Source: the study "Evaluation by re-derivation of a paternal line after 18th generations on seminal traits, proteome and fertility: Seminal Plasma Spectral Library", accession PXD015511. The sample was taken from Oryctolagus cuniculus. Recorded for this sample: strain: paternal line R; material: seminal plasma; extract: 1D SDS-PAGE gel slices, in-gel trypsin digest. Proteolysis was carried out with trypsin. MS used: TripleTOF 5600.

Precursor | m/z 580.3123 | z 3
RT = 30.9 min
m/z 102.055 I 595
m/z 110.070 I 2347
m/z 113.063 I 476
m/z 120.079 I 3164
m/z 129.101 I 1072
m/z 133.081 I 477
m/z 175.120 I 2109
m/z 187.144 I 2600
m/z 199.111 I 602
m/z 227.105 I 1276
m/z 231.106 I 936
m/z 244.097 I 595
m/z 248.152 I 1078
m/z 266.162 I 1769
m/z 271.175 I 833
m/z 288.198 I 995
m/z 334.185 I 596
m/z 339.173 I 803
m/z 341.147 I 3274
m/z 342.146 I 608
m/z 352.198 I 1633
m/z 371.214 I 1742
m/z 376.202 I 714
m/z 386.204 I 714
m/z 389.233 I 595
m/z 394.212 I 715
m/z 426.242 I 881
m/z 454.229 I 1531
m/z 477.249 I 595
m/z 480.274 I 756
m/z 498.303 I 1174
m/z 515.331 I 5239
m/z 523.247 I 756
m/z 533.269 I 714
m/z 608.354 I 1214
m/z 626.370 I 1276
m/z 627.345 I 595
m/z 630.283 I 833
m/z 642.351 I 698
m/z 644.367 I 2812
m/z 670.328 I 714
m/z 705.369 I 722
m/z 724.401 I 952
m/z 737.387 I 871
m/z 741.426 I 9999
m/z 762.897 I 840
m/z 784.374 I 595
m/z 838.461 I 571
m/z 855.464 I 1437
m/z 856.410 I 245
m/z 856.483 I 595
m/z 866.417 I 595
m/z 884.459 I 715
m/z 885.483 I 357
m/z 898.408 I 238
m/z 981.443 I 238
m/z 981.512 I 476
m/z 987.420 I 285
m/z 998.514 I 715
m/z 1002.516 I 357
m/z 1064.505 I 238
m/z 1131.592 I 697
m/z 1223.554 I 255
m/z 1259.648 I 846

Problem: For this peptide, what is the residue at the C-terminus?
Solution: Arginine (R).

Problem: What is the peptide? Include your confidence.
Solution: TIHKQEFNPENLIR (secure)

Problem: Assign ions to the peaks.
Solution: 102.055 E immonium | 110.070 H immonium | 120.079 F immonium | 175.120 y1 | 187.144 a2 | 227.105 int PE | 266.162 int HK | 271.175 y2-NH3 | 288.198 y2 | 334.185 b3-H2O | 341.147 int NPE | 352.198 b3 | 371.214 y6^2 | 386.204 int KQE | 454.229 int PENL | 498.303 y4-NH3 | 515.331 y4 | 533.269 int KQEF | 608.354 b5 | 626.370 y5-H2O | 627.345 y5-NH3 | 644.367 y5 | 724.401 y6-NH3 | 737.387 b6 | 741.426 y6 | 762.897 y12^2 | 855.464 y7 | 884.459 b7 | 998.514 b8 | 1131.592 y9 | 1259.648 y10

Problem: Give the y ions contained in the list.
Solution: y1, y2, y4, y5, y6, y7, y9, y10 and y12.

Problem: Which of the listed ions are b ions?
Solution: b3, b5, b6, b7 and b8.

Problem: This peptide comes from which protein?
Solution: Aldehyde oxidase 3 (M1ZMP8), residues 956 to 969 (shared; other genes: 1).

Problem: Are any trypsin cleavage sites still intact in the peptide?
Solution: Missed cleavages: 1; C-terminal to K4.